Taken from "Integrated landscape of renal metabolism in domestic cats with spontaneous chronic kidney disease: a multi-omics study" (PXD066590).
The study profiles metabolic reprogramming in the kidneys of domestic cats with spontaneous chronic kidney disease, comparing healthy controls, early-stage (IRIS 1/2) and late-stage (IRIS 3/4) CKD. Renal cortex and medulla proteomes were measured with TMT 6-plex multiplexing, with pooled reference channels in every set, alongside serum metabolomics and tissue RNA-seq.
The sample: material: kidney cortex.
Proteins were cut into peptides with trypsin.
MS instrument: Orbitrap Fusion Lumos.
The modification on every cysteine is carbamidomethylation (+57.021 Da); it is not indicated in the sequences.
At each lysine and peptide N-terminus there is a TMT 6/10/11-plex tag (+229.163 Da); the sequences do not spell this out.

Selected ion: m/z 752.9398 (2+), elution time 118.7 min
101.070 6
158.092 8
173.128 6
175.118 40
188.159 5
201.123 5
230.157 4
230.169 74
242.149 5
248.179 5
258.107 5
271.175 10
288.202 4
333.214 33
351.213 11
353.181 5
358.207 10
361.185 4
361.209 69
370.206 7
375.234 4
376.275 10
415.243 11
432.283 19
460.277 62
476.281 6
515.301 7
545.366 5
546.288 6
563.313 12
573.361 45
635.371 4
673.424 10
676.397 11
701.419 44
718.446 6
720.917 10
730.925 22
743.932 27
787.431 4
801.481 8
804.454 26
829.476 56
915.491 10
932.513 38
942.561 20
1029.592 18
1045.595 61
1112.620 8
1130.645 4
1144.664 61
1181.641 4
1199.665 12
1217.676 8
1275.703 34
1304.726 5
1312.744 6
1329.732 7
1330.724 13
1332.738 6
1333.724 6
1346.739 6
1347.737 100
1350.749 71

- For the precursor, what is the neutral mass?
  1503.865 Da, i.e. (m/z − 1.00728) × 2.

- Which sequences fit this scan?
  MVLQQISTSLR
Probability: 0.99

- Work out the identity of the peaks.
  Q immonium at 101.07, y1-NH3+ at 158.09, internal IS-CO at 173.13, y1+ at 175.12, internal IS at 201.12, intact tag at 230.17, internal LQ at 242.15, y2-NH3+ at 271.18, y2+ at 288.20, a1+ at 333.21, y3-NH3+ at 358.21, b1+ at 361.21, internal LQQ at 370.21, y3+ at 375.23, a2+ at 432.28, b2+ at 460.28, y4+ at 476.28, a3+ at 545.37, y5-NH3+ at 546.29, y5+ at 563.31, b3+ at 573.36, a4+ at 673.42, y6+ at 676.40, b4+ at 701.42, precursor-H2O++ at 743.93, y7-NH3+ at 787.43, a5+ at 801.48, y7+ at 804.45, b5+ at 829.48, y8-NH3+ at 915.49, y8+ at 932.51, b6+ at 942.56, b7+ at 1029.59, y9+ at 1045.60, b8-H2O+ at 1112.62, b8+ at 1130.65, y10+ at 1144.66, b9-H2O+ at 1199.67, b9+ at 1217.68, b10-H2O+ at 1312.74

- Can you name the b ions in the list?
  b1, b2, b3, b4, b5, b6, b7, b8 and b9.

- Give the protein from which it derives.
  medium-chain acyl-CoA ligase (ACSM1, A0ABI7Z394), residues 323 to 333.